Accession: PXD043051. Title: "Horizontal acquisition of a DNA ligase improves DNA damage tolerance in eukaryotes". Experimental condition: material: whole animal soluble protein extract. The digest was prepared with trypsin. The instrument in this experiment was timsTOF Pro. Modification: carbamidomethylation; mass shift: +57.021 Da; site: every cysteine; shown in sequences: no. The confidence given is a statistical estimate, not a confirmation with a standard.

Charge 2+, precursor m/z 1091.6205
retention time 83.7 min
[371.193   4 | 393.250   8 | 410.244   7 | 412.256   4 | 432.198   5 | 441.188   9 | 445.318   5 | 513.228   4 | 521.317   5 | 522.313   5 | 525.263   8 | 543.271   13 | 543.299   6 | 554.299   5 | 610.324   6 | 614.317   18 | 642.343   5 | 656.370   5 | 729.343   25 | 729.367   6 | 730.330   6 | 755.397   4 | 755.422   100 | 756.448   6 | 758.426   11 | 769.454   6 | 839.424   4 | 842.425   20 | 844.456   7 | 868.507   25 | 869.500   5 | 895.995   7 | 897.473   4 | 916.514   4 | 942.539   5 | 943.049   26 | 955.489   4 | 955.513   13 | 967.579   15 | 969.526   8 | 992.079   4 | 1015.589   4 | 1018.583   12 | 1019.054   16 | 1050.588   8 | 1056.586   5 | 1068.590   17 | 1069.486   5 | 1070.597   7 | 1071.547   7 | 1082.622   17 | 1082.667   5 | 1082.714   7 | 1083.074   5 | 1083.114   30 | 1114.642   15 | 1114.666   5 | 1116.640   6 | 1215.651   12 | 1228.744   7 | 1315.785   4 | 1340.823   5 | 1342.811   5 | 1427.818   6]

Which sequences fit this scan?
EAVKDADILIFVIPHQFVK
Confidence: 99%
Other contenders: n/a

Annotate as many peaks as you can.
- 393.250: y3
- 410.244: b4-H2O
- 521.317: y4
- 525.263: b5-H2O
- 543.271: b5
- 614.317: b6
- 729.343: b7
- 755.422: y6
- 842.425: b8
- 868.507: y7
- 955.513: b9
- 967.579: y8
- 1018.583: b18++
- 1050.588: b10-H2O
- 1068.590: b10
- 1082.622: precursor-H2O++
- 1083.114: precursor-NH3++
- 1114.642: y9
- 1215.651: b11
- 1340.823: y11
- 1427.818: b13

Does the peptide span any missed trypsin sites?
Yes: after K4 (1 in all).

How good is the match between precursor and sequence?
Theoretical m/z 1091.6172; mass error +3.1 ppm.

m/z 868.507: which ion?
The peak at m/z 868.507 comes from y7, that is, the last 7 residues (IPHQFVK), charge 1+.